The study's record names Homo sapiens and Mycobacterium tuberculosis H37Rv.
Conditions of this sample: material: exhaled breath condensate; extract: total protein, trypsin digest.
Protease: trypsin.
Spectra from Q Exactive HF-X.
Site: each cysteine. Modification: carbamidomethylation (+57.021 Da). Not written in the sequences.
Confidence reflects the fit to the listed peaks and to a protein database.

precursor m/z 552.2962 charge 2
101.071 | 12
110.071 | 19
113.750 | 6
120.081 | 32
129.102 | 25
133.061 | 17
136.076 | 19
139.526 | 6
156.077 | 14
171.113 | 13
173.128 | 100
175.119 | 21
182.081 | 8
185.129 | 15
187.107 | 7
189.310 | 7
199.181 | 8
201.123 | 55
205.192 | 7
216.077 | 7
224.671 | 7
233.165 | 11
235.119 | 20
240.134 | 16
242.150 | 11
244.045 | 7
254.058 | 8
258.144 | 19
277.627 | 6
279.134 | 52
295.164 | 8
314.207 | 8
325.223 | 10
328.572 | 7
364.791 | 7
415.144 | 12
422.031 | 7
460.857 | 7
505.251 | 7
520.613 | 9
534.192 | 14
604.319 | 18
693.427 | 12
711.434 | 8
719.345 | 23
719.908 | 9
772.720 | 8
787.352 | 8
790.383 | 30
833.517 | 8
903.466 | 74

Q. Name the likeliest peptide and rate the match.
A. {"TVLADVSGWR": "99%"}

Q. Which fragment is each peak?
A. 173.128 a2, 175.119 y1, 201.123 b2, 314.207 b3, 505.251 y4, 604.319 y5, 719.345 y6, 790.383 y7, 903.466 y8

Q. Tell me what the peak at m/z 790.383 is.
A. You are looking at y7 at m/z 790.383, which corresponds to the last 7 residues (ADVSGWR), charge 1+.